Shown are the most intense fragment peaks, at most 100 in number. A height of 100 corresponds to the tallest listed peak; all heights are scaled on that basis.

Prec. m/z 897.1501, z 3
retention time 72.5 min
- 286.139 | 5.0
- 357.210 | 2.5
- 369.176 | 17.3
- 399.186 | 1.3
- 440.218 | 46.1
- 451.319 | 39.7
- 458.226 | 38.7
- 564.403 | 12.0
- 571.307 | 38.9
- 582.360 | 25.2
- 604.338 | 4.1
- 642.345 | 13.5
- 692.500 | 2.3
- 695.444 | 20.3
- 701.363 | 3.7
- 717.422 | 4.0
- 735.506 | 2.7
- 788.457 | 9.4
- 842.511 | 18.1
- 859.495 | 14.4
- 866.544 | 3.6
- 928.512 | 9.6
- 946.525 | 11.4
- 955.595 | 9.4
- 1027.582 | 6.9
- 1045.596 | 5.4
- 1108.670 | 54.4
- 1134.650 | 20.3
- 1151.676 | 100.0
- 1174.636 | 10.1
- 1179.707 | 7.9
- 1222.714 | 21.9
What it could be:
1. (tmtpro)-NGQLAASVETAGDSELFLMK(tmtpro) (firm)
Modified residues: a TMTpro tag on the N-terminus and a TMTpro tag on K20; Formula: C105[13C]14H195N25[15N]4O38S; Error: -0.2 ppm; Matched intensity: 32%; Bonds covered: 12 of 19; Organism: Homo sapiens; Observed mass: 2688.428 Da
Peak labels: y1 451.32 | y2 582.36 | b3 604.34 | y3 695.44 | b4 717.42 | b5 788.46 | y4 842.51 | b6 859.50 | b7-H2O 928.51 | b7 946.53 | y5 955.60 | b8-H2O 1027.58 | b8 1045.60 | b9 1174.64

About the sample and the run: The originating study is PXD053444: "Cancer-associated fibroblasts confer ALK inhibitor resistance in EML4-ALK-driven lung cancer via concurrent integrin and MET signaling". The analysed material came from Homo sapiens. Sample details: run type: fraction series; extract: whole proteome (no phospho-enrichment); tmt channels: vehicle (DMSO) or ALK inhibitor (AL1), monoculture or coculture with fibroblasts, 4 replicates each; fraction: 13. The proteins were cleaved with trypsin. Measured on Q Exactive.